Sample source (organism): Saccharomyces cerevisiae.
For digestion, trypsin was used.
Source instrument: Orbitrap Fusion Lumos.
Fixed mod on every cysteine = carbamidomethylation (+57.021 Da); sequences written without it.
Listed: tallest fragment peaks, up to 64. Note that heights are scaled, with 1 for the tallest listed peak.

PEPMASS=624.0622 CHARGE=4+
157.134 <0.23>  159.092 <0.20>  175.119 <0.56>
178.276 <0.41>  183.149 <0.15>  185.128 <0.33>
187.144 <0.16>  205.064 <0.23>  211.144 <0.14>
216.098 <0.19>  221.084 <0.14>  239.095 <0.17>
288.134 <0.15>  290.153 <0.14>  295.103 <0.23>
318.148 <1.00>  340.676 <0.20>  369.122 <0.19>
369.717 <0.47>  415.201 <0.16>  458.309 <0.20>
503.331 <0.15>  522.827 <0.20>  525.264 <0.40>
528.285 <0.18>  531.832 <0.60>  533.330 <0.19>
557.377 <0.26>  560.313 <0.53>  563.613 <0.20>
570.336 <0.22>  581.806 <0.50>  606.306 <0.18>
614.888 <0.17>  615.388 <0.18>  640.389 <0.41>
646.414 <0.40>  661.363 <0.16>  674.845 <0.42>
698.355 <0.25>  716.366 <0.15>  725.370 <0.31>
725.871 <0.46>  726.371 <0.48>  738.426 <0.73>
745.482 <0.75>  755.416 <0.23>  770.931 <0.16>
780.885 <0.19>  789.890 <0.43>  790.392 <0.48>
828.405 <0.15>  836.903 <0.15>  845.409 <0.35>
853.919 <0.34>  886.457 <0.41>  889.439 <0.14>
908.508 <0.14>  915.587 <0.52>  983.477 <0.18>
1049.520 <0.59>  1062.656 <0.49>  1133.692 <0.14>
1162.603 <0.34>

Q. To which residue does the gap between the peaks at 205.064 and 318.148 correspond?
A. Difference 113.084, in line with leucine or isoleucine (L/I) (residue mass 113.084).

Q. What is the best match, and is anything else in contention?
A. M[Oxidation]GIPLSTAQETWLYMDHSIKR
ID confidence: near certain
Lower-ranked matches: none

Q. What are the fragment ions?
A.
175.119,y1
503.331,y4
640.389,y5
755.416,y6
886.457,y7
1049.520,y8
525.264,y8^2
1162.603,y9
581.806,y9^2
674.845,y10^2
725.370,y11^2
789.890,y12^2
853.919,y13^2
889.439,y14^2
983.477,y16^2
205.064,b2
318.148,b3
415.201,b4
528.285,b5
716.366,b7
780.885,y12-H2O^2
845.409,y13-NH3^2
698.355,b7-H2O
290.153,a3
183.149,IP-CO internal
211.144,IP internal
288.134,TW internal
159.092,W immonium
725.871,y11^2 iso1
726.371,y11^2 iso2
790.392,y12^2 iso1

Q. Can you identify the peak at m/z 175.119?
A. The identity of the m/z 175.119 peak is y1: the last residue (R), charge 1+.

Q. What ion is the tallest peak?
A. The signal at m/z 318.148 corresponds to b3, namely the first 3 residues (MGI), charge 1+.

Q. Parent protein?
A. Cell division control protein 45 (CDC45, Q08032), residues 366 to 386.

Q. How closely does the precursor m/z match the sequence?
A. +0.2 ppm, based on a calculated m/z of 624.0621.